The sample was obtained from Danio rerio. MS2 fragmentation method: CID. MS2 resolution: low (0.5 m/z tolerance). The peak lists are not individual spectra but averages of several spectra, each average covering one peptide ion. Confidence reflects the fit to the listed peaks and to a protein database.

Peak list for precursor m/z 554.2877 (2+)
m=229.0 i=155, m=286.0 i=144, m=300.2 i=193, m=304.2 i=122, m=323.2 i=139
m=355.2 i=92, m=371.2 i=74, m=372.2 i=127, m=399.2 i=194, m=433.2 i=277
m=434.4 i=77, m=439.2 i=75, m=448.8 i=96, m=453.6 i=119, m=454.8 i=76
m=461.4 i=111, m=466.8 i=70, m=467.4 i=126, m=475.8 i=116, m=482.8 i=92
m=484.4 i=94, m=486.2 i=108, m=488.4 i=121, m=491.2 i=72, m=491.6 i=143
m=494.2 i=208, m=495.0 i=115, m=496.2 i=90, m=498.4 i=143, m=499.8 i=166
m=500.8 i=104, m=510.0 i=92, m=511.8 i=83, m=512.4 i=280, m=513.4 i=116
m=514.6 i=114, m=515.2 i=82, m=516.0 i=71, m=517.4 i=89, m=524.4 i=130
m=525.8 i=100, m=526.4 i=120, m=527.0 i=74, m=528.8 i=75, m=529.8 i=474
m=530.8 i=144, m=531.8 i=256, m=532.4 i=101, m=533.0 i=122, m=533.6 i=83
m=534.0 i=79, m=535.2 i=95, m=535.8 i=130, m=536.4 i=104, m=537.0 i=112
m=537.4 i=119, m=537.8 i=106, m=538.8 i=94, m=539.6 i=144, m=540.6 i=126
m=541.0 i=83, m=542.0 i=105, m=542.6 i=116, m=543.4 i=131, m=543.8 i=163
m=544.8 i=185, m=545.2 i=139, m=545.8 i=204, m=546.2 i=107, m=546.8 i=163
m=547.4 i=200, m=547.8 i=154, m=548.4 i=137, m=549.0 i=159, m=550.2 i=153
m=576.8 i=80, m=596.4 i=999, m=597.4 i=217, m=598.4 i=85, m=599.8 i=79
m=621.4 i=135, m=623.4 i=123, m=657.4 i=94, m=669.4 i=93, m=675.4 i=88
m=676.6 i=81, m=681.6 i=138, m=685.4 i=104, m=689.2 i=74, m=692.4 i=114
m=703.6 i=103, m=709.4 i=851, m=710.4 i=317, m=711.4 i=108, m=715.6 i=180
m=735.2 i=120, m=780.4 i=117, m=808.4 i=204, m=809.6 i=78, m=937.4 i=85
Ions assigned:
300.2: b3
304.2: y2
371.2: a4
399.2: b4
433.2: y3
434.4: y3+i
512.4: b5
513.4: b5+i
596.4: y4
597.4: y4+i
657.4: b6-H2O
675.4: b6
709.4: y5
710.4: y5+i
808.4: y6
809.6: y6+i
937.4: y7
Sequence: LGEVLYEER
ID confidence: almost certain
Next best: -
Mods: none
Chemical formula: C49H78N12O17
Monoisotopic mass: 1106.5608 Da
Share of listed intensity explained: 30%
Residues the ladder does not order: L1-G2, E8-R9